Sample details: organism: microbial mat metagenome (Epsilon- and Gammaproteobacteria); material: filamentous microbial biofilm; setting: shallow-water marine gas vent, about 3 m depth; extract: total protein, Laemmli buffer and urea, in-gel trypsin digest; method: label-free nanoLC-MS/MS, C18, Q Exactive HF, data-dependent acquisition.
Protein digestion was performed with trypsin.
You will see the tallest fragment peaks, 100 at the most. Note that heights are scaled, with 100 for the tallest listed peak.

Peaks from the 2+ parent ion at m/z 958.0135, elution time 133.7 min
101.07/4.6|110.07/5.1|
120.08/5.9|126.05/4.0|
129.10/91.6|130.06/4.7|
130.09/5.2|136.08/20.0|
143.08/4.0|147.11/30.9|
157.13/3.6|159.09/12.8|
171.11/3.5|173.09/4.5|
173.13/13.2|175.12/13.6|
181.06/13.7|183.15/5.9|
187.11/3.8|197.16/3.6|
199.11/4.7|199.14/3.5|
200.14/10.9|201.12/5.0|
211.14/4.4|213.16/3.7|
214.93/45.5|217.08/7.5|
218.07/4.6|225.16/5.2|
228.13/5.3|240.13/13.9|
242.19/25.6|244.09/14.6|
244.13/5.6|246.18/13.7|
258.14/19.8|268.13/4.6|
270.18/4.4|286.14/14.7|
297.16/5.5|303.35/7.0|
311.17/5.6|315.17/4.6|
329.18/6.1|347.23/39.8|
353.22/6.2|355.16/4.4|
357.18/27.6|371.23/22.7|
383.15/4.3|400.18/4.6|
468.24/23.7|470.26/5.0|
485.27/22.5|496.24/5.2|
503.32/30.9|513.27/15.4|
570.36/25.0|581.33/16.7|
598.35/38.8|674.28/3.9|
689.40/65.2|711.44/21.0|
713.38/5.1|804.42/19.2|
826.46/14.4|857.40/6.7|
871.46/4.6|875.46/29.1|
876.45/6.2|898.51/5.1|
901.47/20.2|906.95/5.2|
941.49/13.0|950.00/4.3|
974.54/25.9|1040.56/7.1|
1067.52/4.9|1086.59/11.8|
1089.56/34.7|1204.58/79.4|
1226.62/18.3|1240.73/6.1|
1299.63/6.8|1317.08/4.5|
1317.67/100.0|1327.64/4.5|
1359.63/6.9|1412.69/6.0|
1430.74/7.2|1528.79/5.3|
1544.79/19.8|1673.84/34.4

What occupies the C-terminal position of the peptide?
The residue is lysine (K).

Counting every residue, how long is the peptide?
Its length is 17 residues.

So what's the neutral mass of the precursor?
The value is 1914.012 Da, the product of (m/z − 1.00728) and 2.

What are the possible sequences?
LKENIIDDVADWGVTVK, confident, 99%

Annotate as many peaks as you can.
129.10 y1-H2O | 130.09 y1-NH3 | 147.11 y1 | 159.09 imm(W) | 171.11 internal VA | 173.13 internal VT-CO | 200.14 internal NI-CO | 201.12 internal VT | 225.16 b2-NH3 | 228.13 internal NI | 240.13 internal KE-H2O | 242.19 b2 | 244.09 internal EN | 246.18 y2 | 258.14 internal KE | 286.14 internal DVA | 347.23 y3 | 353.22 b3-H2O | 357.18 internal ENI | 371.23 b3 | 468.24 b4-NH3 | 470.26 internal ENII | 485.27 b4 | 503.32 y5 | 570.36 a5 | 581.33 b5-NH3 | 598.35 b5 | 689.40 y6 | 711.44 b6 | 804.42 y7 | 826.46 b7 | 875.46 y8 | 876.45 b16-NH3(2+) | 901.47 y16(2+) | 941.49 b8 | 974.54 y9 | 1040.56 b9 | 1089.56 y10 | 1204.58 y11 | 1226.62 b11 | 1317.67 y12 | 1412.69 b12 | 1430.74 y13 | 1544.79 y14 | 1673.84 y15

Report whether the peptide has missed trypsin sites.
Yes: after K2 (1 in all).

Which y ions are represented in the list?
y1, y2, y3, y5, y6, y7, y8, y9, y10, y11, y12, y13, y14, y15 and y16.

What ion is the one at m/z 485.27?
m/z 485.27 corresponds to b4, i.e. the first 4 residues (LKEN), charge 1+.